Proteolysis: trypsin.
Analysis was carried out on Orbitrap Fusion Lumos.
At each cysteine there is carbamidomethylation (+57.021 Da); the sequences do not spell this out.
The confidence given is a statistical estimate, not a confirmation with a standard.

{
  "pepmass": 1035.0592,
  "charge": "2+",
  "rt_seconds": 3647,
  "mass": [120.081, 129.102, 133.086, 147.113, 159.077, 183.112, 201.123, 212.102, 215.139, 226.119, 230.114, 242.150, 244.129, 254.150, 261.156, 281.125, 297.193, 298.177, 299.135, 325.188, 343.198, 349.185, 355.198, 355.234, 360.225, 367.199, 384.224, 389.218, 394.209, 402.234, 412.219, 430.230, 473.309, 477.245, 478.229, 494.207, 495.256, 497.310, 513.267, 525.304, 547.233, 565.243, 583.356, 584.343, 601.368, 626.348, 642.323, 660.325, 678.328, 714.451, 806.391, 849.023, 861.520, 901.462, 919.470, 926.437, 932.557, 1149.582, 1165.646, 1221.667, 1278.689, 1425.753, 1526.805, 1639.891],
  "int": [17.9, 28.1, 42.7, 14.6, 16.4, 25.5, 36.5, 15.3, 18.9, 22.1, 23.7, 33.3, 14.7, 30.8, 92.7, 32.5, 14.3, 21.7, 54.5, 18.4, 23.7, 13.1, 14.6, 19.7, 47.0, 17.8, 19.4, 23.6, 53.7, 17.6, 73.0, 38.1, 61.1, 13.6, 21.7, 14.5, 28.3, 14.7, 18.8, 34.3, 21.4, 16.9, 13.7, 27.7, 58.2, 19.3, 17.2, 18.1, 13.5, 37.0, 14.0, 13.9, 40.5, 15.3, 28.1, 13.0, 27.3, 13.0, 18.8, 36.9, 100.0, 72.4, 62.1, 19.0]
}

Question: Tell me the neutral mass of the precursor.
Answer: The neutral mass is 2068.104 Da, from (m/z − 1.00728) × 2.

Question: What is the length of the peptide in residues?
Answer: It has 20 residues.

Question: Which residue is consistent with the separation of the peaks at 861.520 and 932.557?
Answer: Difference 71.037, in line with alanine (A) (residue mass 71.037).

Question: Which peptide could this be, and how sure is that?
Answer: LSAGTLTFGGMTAFLQLVNK (confidence 99%)

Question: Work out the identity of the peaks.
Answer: 120.081 -> immonium F; 129.102 -> y1-18; 147.113 -> y1; 159.077 -> internal-SA; 183.112 -> b2-18; 201.123 -> b2; 212.102 -> internal-AGT-18; 215.139 -> internal-TL; 230.114 -> internal-AGT; 242.150 -> internal-LQ; 244.129 -> y2-17; 254.150 -> b3-18; 261.156 -> y2; 343.198 -> y3-17; 355.234 -> internal-LQL; 360.225 -> y3; 389.218 -> internal-FLQ; 402.234 -> a5; 412.219 -> b5-18; 430.230 -> b5; 473.309 -> y4; 525.304 -> b6-18; 584.343 -> y5-17; 601.368 -> y5; 626.348 -> b7-18; 714.451 -> y6; 861.520 -> y7; 932.557 -> y8; 1221.667 -> y11; 1278.689 -> y12; 1425.753 -> y13; 1526.805 -> y14; 1639.891 -> y15